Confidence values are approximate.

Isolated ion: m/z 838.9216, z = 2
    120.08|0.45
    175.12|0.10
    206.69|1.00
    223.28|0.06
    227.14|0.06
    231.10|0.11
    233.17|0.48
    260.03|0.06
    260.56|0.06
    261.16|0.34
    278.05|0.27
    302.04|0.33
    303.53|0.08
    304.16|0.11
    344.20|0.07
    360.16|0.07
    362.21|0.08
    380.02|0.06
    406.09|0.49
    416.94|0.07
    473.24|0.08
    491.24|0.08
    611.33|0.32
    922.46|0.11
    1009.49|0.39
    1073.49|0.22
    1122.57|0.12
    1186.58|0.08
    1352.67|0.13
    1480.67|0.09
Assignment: LFTELSEM[Oxidation]VGHIER
Estimated confidence: 0.99
Molecular formula: C73H117N19O24S | Monoisotopic mass: 1675.8240 Da | Precursor mass error: +2.8 ppm | Share of listed intensity explained: 42% | Bonds covered: 7 of 13 | Protein: Toprim domain-containing protein (PF1867, Q8TZW0) | Organism: Pyrococcus furiosus | Neutral mass: 1675.829 Da
Fragment ions:
mz,ion
120.08,Imm-F
175.12,y(1)
231.10,internal TE
233.17,a(2)
261.16,b(2)
304.16,y(2)
344.20,b(3)-H2O
362.21,b(3)
473.24,b(4)-H2O
491.24,b(4)
611.33,y(5)
1073.49,y(9)
1186.58,y(10)

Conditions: In terms of species, the sample is from Pyrococcus furiosus. Sample details: strain: HisOnly; material: His-tag affinity eluate from cell lysate; genotype: plasmid expressing 6xHis-tag only; treatment: pulldown bait: His-tag only (control); time: 12 hours growth; medium: half-strength SME with yeast extract, peptone, pyruvate; setting: 95 °C, anaerobic. Protease: trypsin. For these measurements the instrument was Q Exactive HF.